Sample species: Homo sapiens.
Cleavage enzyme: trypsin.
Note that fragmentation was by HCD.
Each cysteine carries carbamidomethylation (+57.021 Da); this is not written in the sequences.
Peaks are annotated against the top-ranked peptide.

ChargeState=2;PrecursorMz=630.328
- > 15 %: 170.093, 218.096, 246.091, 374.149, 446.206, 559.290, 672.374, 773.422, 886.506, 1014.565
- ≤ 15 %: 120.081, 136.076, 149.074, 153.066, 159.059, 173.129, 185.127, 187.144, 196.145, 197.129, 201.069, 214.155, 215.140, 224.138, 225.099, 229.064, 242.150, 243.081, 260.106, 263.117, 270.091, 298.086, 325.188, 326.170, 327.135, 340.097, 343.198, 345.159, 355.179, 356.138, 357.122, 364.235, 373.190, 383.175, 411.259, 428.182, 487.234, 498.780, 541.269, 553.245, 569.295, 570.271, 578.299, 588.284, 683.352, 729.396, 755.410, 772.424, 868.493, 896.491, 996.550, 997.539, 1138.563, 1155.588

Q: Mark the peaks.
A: 185.127 = y(1) | 345.159 = y(2) | 446.206 = y(3) | 559.290 = y(4) | 672.374 = y(5) | 773.422 = y(6) | 886.506 = y(7) | 1014.565 = y(8) | 246.091 = b(2) | 374.149 = b(3) | 487.234 = b(4) | 588.284 = b(5) | 755.410 = y(6)-H2O | 868.493 = y(7)-H2O | 996.550 = y(8)-H2O | 997.539 = y(8)-NH3 | 498.780 = y(8)-H2O²⁺ | 229.064 = b(2)-NH3 | 356.138 = b(3)-H2O | 357.122 = b(3)-NH3 | 570.271 = b(5)-H2O | 683.352 = b(6)-H2O | 218.096 = a(2) | 187.144 = internal IT-CO | 197.129 = internal IT-H2O | 214.155 = internal QI-CO | 215.140 = internal IT | 242.150 = internal QI | 260.106 = internal MQ | 325.188 = internal QIT-H2O | 343.198 = internal QIT | 373.190 = internal MQI

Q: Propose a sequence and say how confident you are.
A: NMQITILTCR(+10) (prob. 99%)

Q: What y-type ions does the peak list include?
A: y1, y2, y3, y4, y5, y6, y7 and y8.